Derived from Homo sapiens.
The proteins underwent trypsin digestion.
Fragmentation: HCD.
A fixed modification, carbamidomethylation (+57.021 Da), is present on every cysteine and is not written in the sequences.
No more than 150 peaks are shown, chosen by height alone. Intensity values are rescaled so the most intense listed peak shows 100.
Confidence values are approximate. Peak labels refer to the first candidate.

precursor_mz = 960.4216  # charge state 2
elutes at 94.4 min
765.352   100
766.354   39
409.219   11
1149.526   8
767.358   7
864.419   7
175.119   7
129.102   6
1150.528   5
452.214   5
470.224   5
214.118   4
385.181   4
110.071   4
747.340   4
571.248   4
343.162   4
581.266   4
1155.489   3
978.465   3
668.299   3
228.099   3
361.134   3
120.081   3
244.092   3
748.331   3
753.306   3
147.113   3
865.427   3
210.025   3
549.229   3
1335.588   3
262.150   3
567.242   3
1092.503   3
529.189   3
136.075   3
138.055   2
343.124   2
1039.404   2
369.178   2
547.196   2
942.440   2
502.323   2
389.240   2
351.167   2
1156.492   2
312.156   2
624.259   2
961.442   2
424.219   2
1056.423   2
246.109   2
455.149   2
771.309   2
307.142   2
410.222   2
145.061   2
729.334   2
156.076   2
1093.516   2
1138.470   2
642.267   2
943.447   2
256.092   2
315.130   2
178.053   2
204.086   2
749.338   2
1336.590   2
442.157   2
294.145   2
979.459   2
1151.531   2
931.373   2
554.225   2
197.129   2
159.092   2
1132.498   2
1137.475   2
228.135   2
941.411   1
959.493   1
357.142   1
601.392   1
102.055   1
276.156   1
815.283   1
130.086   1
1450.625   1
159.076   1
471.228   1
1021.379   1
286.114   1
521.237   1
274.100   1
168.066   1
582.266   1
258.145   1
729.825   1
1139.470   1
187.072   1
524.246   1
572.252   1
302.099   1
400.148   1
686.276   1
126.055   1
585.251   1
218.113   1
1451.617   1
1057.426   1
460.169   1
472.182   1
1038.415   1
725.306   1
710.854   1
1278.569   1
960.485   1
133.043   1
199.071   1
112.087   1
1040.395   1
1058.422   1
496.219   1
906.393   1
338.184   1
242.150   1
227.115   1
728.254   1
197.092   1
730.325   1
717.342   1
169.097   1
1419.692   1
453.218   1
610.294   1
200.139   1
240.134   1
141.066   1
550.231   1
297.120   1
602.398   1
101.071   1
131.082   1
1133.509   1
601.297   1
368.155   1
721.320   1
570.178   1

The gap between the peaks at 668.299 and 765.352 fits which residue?
Gap 97.053: proline (P), residue mass 97.053.

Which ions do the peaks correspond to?
175.119 (y1 +R), 262.150 (y2 +S), 409.219 (y3 +F), 524.246 (y4 +D), 581.266 (y5 +G), 668.299 (y6 +S), 765.352 (y7 +P), 864.419 (y8 +V), 978.465 (y9 +N), 1092.503 (y10 +N), 1149.526 (y11 +G), 1278.569 (y12 +E), 1335.588 (y13 +G), 1450.625 (y14 +D), 312.156 (b3 +(-17.03)-QIS), 369.178 (b4 +G), 470.224 (b5 +T), 585.251 (b6 +D), 642.267 (b7 +G), 771.309 (b8 +E), 1056.423 (b11 +GNN), 1155.489 (b12 +V), 747.340 (y7-H2O), 748.331 (y7-NH3), 1132.498 (y11-NH3), 294.145 (b3-H2O), 351.167 (b4-H2O), 452.214 (b5-H2O), 567.242 (b6-H2O), 624.259 (b7-H2O), 753.306 (b8-H2O), 1038.415 (b11-H2O), 1039.404 (b11-NH3), 1137.475 (b12-H2O), 1138.470 (b12-NH3), 197.129 (a2), 131.082 (GT-CO internal), 141.066 (GT-H2O internal), 145.061 (SG internal), 159.076 (GT internal), 187.072 (GE internal), 214.118 (NV internal), 228.099 (SGT-H2O internal), 240.134 (ISG-H2O internal), 244.092 (GEG internal), 246.109 (SGT internal), 258.145 (ISG internal), 286.114 (GNN internal), 302.099 (DGE internal), 357.142 (PSGD internal), 361.134 (SGTD internal), 385.181 (GNNV internal), 101.071 (imm(Q)), 102.055 (imm(E)), 112.087 (imm(R-NH3)), 120.081 (imm(F)), 410.222 (y3 iso1), 453.218 (b5-H2O iso1), 471.228 (b5 iso1), 582.266 (y5 iso1), 749.338 (y7-NH3 iso1), 766.354 (y7 iso1), 767.358 (y7 iso2), 865.427 (y8 iso1), 1057.426 (b11 iso1), 1058.422 (b11 iso2), 1093.516 (y10 iso1), 1133.509 (y11-NH3 iso1), 1139.470 (b12-NH3 iso1), 1150.528 (y11 iso1), 1151.531 (y11 iso2), 1156.492 (b12 iso1), 1336.590 (y13 iso1), 1451.617 (y14 iso1)

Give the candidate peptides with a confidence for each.
(-17.03)-QISGTDGEGNNVPSGDFSR
Confidence in the match: 99%

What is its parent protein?
Laminin subunit alpha-3 (LAMA3, Q16787), residues 1950 to 1968.

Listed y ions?
y1, y2, y3, y4, y5, y6, y7, y8, y9, y10, y11, y12, y13 and y14.

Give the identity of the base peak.
m/z 765.352 represents y7, namely the last 7 residues (PSGDFSR), charge 1+.